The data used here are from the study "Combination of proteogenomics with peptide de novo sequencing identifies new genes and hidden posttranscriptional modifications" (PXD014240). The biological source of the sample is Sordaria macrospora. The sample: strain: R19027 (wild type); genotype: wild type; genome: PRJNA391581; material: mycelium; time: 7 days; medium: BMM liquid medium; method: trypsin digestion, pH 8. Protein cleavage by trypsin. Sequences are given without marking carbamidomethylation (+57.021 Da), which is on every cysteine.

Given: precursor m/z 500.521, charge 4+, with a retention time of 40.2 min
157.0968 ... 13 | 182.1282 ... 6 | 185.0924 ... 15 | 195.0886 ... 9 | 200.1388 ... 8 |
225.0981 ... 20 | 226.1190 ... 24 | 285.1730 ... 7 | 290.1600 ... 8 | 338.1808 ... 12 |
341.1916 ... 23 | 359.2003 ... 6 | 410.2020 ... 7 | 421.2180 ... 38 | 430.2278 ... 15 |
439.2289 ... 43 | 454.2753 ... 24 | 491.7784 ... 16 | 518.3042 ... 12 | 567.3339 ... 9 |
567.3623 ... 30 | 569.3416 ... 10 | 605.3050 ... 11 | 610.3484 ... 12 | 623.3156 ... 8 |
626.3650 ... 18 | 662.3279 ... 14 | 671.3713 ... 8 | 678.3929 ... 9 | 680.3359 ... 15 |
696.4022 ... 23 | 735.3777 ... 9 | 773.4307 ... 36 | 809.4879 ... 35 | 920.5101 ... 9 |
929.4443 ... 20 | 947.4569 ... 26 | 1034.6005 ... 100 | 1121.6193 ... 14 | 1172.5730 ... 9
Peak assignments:
y3	341.1916
y4	454.2753
y5	567.3623
y6	696.4022
y7	809.4879
y9	1034.6005
y10	1121.6193
b2	225.0981
b3	338.1808
b4	439.2289
b6	623.3156
b7	680.3359
y6-H2O	678.3929
y8-NH3	920.5101
b4-H2O	421.2180
b6-H2O	605.3050
b7-H2O	662.3279
b10-H2O	947.4569
b12-H2O	1172.5730
internal-PS-CO	157.0968
internal-PS	185.0924
internal-GH	195.0886
internal-PQ	226.1190
internal-PSPQ	410.2020
Plausible peptides:
1. HSITPSGTPSPQLELIGHK (prob. 0.99)
Modified residues: none
Formula: C88H143N25O28
Intensity explained: 73%
Neutral mass: 1998.055 Da
Order not fixed by the main ion series: H1-S2, P5-S6, T8-P9, P11-Q12, G17-K19